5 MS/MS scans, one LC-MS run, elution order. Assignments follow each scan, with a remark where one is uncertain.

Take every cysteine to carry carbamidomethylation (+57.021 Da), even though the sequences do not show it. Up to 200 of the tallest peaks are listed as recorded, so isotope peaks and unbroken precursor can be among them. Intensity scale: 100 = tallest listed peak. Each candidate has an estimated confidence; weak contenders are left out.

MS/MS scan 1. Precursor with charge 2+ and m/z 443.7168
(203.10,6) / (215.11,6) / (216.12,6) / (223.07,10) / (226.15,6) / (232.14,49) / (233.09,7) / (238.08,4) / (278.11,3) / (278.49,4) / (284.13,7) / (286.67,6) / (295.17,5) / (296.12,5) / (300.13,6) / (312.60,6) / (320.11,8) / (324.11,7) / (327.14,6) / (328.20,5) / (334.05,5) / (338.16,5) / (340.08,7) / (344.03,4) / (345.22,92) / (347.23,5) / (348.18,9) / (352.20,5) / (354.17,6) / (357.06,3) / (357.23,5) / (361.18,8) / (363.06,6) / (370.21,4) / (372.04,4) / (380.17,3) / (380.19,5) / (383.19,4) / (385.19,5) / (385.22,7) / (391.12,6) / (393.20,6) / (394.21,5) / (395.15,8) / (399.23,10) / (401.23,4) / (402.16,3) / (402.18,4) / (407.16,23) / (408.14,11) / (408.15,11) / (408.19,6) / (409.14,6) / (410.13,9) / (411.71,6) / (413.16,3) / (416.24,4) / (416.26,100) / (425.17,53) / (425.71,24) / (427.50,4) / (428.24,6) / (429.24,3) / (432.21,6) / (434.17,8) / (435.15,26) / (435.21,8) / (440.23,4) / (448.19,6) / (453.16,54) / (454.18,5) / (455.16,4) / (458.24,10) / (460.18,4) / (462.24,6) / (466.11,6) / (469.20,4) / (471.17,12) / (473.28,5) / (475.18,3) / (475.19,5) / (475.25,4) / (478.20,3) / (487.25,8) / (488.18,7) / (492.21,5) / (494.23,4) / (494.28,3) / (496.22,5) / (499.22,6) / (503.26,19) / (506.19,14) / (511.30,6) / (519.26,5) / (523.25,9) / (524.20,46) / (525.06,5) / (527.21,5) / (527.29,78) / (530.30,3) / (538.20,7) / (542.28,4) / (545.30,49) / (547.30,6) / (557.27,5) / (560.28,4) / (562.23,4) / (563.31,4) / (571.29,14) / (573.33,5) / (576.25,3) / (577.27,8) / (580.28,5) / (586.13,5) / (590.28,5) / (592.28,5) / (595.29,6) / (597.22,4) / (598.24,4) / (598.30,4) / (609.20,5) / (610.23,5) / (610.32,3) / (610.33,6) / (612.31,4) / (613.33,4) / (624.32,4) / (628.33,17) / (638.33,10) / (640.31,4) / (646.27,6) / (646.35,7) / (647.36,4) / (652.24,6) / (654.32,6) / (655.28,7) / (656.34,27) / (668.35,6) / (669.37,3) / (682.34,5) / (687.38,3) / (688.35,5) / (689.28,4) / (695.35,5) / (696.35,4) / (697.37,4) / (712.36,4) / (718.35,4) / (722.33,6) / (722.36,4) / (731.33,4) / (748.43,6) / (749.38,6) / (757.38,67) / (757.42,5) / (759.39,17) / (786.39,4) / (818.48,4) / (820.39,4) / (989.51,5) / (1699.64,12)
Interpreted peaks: none made
Top hit: no confident match

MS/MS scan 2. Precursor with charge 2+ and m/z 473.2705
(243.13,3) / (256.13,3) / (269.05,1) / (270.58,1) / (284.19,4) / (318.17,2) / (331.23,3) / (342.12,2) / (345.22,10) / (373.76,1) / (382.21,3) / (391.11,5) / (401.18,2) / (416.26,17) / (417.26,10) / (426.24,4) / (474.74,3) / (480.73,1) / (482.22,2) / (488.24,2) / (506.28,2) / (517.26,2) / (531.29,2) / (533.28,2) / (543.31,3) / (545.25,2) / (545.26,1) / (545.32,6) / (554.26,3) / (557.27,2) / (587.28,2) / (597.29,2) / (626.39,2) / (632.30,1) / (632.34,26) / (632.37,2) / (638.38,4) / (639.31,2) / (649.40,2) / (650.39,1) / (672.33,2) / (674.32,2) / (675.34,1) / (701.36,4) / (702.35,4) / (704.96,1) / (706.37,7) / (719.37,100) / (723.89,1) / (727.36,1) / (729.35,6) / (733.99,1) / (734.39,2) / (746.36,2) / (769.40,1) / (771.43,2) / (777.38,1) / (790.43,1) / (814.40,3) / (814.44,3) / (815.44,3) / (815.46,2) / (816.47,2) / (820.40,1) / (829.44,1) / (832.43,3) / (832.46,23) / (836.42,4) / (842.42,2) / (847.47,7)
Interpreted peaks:
| m/z | ion |
|---|---|
| 345.22 | y(3) |
| 416.26 | y(4) |
| 417.26 | y(4) isotope |
| 531.29 | y(5) |
| 632.34 | y(6) |
| 701.36 | y(7)-18 |
| 702.35 | y(7)-17 |
| 719.37 | y(7) |
| 771.43 | b(8) |
| 814.44 | y(8)-18 |
| 815.44 | y(8)-17 |
| 832.46 | y(8) |
Top hit: ILSTDAGLR
P(correct): 99%
Matched intensity: 60%
Organism: Caulobacter vibrioides

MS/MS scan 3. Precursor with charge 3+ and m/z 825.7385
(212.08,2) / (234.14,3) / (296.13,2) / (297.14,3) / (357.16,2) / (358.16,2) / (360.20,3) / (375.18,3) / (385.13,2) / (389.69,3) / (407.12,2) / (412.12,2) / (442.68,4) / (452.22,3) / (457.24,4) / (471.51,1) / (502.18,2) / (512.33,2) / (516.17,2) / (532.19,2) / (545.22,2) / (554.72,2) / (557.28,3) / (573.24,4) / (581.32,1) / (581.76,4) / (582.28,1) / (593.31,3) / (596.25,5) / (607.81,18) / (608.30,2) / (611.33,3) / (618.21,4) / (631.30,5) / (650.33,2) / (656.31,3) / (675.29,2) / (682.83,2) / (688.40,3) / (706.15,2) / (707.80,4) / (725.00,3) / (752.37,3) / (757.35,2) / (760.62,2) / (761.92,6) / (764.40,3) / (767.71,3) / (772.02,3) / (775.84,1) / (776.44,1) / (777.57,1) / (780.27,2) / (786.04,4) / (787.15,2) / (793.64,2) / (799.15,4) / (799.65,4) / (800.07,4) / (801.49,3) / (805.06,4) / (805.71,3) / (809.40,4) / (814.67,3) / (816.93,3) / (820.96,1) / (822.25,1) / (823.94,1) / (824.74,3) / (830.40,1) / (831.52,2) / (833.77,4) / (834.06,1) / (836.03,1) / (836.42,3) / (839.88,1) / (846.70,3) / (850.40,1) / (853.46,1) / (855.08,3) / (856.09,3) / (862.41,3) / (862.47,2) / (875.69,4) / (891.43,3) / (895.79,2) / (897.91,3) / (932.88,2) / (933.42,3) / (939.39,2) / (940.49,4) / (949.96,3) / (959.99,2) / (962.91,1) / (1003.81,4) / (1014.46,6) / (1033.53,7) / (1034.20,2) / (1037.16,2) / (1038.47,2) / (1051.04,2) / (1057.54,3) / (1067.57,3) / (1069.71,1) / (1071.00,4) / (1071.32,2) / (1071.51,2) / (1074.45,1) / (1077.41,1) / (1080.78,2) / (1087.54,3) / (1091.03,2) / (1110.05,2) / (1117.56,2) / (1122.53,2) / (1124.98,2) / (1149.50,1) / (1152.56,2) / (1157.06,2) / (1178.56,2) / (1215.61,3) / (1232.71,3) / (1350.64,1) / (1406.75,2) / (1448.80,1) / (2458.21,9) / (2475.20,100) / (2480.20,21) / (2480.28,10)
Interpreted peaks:
| m/z | ion |
|---|---|
| 234.14 | y(2) |
| 296.13 | b(3) |
| 452.22 | b(9)^2+ |
| 581.32 | y(5) |
| 581.76 | b(12)^2+ |
| 596.25 | b(6) |
| 607.81 | y(11)^2+ |
| 631.30 | b(13)^2+ |
| 675.29 | b(7)-18 |
| 940.49 | y(18)^2+ |
| 1033.53 | y(20)^2+ |
| 1117.56 | y(10) |
| 2475.20 | parent |
Top hit: GTHNGQ[+0.9840]PIPMAGVPQHAAEAYLSK
P(correct): 30%
Close rivals: GTHN[+0.9840]GQPIPMAGVPQHAAEAYLSK (25%)

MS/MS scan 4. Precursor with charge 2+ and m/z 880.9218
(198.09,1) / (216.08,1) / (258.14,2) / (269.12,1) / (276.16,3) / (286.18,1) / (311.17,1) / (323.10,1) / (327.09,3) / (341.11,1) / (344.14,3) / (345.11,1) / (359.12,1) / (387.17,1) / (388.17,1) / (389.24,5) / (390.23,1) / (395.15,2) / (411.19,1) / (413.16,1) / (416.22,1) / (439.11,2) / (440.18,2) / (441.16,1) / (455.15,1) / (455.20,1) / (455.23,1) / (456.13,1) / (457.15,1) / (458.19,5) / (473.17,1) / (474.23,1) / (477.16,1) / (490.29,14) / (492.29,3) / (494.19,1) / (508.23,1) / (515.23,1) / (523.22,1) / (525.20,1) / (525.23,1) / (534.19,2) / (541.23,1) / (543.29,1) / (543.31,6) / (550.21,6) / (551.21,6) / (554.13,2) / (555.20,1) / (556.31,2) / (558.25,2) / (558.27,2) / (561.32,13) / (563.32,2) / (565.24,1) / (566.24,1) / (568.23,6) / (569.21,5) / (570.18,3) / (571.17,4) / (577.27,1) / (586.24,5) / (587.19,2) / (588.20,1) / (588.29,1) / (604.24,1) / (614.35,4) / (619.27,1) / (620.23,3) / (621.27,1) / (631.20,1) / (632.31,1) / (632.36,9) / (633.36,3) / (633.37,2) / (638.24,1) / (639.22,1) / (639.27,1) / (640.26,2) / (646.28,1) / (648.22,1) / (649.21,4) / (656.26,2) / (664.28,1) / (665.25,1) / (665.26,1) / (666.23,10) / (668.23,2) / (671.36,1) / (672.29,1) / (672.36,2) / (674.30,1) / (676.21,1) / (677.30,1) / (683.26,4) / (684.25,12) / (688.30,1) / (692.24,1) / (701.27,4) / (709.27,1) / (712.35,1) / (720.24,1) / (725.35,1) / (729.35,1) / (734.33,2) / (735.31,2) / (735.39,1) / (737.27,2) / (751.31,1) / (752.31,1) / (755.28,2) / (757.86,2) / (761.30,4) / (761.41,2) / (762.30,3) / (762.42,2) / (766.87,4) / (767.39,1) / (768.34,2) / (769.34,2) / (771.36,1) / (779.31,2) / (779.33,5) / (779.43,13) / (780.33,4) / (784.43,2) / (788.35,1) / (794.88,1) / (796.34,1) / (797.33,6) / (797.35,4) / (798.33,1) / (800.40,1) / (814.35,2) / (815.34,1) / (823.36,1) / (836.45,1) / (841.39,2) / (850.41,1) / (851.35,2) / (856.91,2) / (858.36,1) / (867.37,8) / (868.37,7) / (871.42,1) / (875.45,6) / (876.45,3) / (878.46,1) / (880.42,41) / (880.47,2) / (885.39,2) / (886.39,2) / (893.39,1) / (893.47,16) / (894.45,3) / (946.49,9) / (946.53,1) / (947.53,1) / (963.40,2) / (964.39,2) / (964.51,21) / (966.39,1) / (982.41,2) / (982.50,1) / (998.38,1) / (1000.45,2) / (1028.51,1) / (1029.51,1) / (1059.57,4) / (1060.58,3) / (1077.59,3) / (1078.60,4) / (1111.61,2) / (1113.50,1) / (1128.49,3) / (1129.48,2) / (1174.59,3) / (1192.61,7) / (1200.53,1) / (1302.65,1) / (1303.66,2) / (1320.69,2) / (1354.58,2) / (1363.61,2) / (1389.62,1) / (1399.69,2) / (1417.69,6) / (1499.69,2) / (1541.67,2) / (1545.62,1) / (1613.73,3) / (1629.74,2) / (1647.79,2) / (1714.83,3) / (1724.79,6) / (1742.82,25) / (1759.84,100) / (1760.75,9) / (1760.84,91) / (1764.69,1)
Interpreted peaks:
| m/z | ion |
|---|---|
| 258.14 | y(2)-18 |
| 276.16 | y(2) |
| 286.18 | internal ATL |
| 341.11 | internal DNQ[-17.0265] |
| 344.14 | b(3) |
| 345.11 | internal DDN |
| 389.24 | y(3) |
| 411.19 | internal Q[-17.0265]DLA |
| 440.18 | b(4)-18 |
| 441.16 | b(4)-17 |
| 456.13 | internal DDNQ[-17.0265] |
| 458.19 | b(4) |
| 490.29 | y(4) |
| 541.23 | a(5) |
| 543.31 | y(5)-18 |
| 561.32 | y(5) |
| 569.21 | b(5) |
| 588.29 | y(11)-17^2+ |
| 614.35 | y(6)-18 |
| 632.36 | y(6) |
| 633.36 | y(6) isotope |
| 666.23 | b(6)-18 |
| 684.25 | b(6) |
| 757.86 | y(14)-18^2+ |
| 761.41 | y(7)-18 |
| 766.87 | y(14)^2+ |
| 769.34 | a(7) |
| 779.43 | y(7) |
| 797.33 | b(7) |
| 798.33 | b(7) isotope |
| 851.35 | b(8)-17 |
| 893.47 | y(8) |
| 946.49 | y(9)-18 |
| 964.51 | y(9) |
| 982.41 | b(9) |
| 1059.57 | y(10)-18 |
| 1060.58 | y(10)-18 isotope |
| 1077.59 | y(10) |
| 1078.60 | y(10) isotope |
| 1192.61 | y(11) |
| 1399.69 | y(13)-18 |
| 1417.69 | y(13) |
| 1629.74 | y(15)-18 |
| 1760.84 | parent |
Top hit: LDDNQ[-17.0265]DLANFAATLEK
P(correct): 65%
Close rivals: LDDN[-17.0265]QDLANFAATLEK (5%)

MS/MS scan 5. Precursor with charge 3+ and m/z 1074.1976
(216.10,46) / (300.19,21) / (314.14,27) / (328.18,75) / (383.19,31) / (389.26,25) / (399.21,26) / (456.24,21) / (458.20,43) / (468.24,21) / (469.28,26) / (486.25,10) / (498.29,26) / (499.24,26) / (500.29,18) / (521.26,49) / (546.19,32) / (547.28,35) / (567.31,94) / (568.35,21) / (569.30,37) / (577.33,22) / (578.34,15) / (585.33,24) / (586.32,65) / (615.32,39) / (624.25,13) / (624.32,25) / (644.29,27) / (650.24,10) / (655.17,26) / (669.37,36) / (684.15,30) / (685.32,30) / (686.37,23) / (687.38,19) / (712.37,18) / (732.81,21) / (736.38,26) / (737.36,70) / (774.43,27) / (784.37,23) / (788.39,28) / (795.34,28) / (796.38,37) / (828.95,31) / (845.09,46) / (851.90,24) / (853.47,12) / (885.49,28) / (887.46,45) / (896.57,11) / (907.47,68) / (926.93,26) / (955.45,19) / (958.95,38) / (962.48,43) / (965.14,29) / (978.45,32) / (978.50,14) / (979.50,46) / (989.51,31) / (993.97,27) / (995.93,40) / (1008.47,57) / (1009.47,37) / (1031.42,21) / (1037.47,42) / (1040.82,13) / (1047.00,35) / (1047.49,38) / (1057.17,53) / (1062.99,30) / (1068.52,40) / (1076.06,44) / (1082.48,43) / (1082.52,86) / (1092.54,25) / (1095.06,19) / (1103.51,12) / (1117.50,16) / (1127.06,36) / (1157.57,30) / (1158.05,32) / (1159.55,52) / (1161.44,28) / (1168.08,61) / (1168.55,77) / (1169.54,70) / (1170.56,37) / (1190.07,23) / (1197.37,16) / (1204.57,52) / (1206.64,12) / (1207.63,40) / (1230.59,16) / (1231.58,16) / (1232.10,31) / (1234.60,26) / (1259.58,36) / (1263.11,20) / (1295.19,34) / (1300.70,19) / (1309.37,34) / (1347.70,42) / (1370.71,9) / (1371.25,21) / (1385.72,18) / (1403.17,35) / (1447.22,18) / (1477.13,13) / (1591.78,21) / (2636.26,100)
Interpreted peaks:
| m/z | ion |
|---|---|
| 300.19 | a(3) |
| 314.14 | internal ANQ |
| 468.24 | b(5)-18 |
| 486.25 | b(5) |
| 567.31 | b(6)-18 |
| 577.33 | y(5) |
| 585.33 | b(6) |
| 686.37 | b(7) |
| 687.38 | b(7) isotope |
| 737.36 | y(6) |
| 796.38 | y(15)^2+ |
| 885.49 | b(9) |
| 907.47 | y(8) |
| 978.50 | y(9) |
| 1047.00 | y(19)^2+ |
| 1068.52 | parent-17^3+ |
| 1082.52 | y(20)^2+ |
| 1092.54 | y(10) |
| 1159.55 | y(22)-18^2+ |
| 1168.55 | y(22)^2+ |
| 1259.58 | y(24)-17^2+ |
| 1370.71 | b(14) |
| 1403.17 | y(27)-17^2+ |
| 1447.22 | y(28)^2+ |
| 1591.78 | y(15) |
| 2636.26 | y(25) |
Top hit: DVIASVTAQTAANQCVN[+0.9840]GDVLNAGICSTITR
P(correct): 75%

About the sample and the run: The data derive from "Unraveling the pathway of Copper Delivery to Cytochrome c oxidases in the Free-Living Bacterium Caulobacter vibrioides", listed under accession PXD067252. The sample analysed here came from Caulobacter vibrioides NA1000. The sample: strain: NA1000; material: whole cells. Enzymatic digestion was performed using trypsin. Instrument: timsTOF Pro.